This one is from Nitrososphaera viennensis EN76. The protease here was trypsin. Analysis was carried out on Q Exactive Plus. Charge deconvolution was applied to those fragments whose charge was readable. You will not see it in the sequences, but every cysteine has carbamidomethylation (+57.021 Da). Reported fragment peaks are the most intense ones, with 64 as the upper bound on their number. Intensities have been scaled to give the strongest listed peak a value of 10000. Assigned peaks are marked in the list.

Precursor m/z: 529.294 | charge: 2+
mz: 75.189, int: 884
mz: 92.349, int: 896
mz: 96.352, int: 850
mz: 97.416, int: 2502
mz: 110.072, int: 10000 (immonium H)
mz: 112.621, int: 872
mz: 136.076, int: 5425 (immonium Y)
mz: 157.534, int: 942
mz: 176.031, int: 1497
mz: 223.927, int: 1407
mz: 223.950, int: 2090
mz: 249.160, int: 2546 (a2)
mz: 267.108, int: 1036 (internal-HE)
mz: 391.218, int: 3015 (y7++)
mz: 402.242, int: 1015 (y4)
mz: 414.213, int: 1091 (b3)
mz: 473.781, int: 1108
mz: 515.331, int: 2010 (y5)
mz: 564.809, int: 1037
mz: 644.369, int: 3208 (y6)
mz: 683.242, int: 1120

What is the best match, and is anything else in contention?
YLHELGLGR
How sure: 99%
Alternatives: n/a

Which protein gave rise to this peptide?
Putative alanine dehydrogenase (ald, A0A060HIJ3), residues 237 to 245.

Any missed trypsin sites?
Zero missed sites.

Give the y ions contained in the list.
y4, y5, y6 and y7.